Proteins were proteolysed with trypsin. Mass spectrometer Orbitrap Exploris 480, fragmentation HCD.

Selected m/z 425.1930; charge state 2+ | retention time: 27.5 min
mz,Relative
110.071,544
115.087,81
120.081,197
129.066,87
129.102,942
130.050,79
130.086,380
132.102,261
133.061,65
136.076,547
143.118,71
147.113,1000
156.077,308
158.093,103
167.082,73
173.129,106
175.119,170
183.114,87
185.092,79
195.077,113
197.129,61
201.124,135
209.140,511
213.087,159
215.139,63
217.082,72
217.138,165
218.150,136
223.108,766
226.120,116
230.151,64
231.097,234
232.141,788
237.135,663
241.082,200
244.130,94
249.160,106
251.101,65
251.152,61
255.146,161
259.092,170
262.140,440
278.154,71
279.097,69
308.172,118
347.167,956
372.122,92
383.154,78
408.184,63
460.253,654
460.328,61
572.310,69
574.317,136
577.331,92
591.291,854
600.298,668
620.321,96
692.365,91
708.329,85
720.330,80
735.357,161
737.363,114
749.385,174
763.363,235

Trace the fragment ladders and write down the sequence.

With m/z 425.1930 and charge 2+, the precursor has a neutral mass of 848.371 Da.

The y ladder begins at 19.018 (water plus a proton) and is read from the C-terminus:
y1 175.119: +156.101 = R
y2 232.141: +57.022 = G
y3 347.167: +115.026 = D
y4 460.253: +113.086 = L/I
y5 591.291: +131.038 = M
y6 720.330: +129.039 = E
Last y -> MH+ (whole peptide): 129.05 = E

Calculated mass 848.370 Da; matched peptide EEMIDGR. The masses do not tell L from I, so that choice is not read from the ladders.

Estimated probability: 99%
Annotated peaks: 158.093 y1-NH3, 175.119 y1, 231.097 a2, 232.141 y2, 241.082 b2-H2O, 259.092 b2, 347.167 y3, 372.122 b3-H2O, 460.253 y4, 591.291 y5, 720.330 y6